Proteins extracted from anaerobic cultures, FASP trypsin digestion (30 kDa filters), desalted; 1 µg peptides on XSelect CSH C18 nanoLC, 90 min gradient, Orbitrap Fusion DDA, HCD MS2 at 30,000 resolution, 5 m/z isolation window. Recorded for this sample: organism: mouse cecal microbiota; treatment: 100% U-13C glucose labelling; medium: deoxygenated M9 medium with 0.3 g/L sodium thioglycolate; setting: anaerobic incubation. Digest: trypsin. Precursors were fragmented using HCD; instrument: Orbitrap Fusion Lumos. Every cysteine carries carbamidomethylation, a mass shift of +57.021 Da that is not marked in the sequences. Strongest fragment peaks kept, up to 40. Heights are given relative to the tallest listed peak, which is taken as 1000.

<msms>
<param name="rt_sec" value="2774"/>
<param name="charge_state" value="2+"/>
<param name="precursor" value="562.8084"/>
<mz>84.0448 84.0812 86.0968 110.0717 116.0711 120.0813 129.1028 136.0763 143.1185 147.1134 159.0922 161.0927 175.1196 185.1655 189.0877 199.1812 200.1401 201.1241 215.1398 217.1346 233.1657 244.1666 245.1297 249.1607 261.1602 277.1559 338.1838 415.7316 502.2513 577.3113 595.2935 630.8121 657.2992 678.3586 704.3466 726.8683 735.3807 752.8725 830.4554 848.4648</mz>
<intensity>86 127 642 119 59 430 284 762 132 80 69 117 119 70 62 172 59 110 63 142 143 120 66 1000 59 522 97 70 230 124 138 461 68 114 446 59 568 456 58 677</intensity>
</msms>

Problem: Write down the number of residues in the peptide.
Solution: A total of 10 residues.

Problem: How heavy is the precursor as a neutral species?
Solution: With 1.00728 as the proton mass, (m/z − 1.00728) × 2 = 1123.602 Da.

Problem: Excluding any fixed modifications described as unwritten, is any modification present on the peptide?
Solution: No, there is none to report.

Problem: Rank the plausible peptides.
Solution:
1. YLLGTSFARP | 99%

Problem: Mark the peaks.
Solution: 86.0968 (Imm-L/I) | 116.0711 (y1) | 120.0813 (Imm-F) | 136.0763 (Imm-Y) | 161.0927 (int TS-CO) | 189.0877 (int TS) | 249.1607 (a2) | 277.1559 (b2) | 415.7316 (y8-H2O^2) | 577.3113 (y5) | 678.3586 (y6) | 735.3807 (y7) | 830.4554 (y8-H2O) | 848.4648 (y8)

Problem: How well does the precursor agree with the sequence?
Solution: Against the calculated m/z of 562.8086, the error is -0.3 ppm.

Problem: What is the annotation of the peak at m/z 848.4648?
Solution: The peak at m/z 848.4648 comes from y8, that is, the last 8 residues (LGTSFARP), charge 1+.

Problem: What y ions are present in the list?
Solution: y1, y5, y6, y7 and y8.